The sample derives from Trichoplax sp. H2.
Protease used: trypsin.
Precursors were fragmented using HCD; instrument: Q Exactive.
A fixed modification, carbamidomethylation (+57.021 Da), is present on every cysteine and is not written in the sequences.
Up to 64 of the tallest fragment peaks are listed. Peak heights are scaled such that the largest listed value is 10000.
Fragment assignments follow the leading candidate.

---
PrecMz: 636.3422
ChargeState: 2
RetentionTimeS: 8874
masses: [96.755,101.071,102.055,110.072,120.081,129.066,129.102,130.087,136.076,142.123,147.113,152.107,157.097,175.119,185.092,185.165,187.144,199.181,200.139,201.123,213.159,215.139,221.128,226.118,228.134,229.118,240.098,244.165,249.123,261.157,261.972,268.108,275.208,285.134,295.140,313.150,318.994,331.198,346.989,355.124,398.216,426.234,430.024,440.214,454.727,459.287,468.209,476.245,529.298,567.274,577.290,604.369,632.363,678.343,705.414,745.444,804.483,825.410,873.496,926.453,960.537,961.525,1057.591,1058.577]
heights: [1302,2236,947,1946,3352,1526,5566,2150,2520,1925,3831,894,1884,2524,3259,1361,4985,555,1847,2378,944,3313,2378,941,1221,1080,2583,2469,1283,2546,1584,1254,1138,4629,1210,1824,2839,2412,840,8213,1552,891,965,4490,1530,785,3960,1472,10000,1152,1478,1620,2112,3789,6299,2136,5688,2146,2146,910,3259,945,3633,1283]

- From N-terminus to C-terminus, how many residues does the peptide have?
  Peptide length = 11 residues.

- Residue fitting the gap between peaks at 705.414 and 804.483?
  Spacing 99.069 -> valine (V), residue mass 99.068.

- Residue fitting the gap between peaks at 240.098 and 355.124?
  The match is aspartate (D): gap 115.026, residue mass 115.027.

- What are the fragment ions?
  imm(Q) (101.07); imm(E) (102.06); y1-H2O (129.10); y1-NH3 (130.09); y1 (147.11); b2 (240.10); y2 (275.21); b3 (355.12); a4 (440.21); y8++ (459.29); b4 (468.21); b5 (567.27); y5 (604.37); y6 (705.41); y7 (804.48)

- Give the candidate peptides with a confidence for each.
  (-17.03)-QQDLVTSELKK (0.90)

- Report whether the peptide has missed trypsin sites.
  The enzyme failed to cut after K10, giving a count of 1.

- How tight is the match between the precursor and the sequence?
  Error -5.5 ppm vs. calculated m/z 636.3457.

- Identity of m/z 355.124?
  The signal at m/z 355.124 is annotated b3: the first 3 residues (QQD), charge 1+.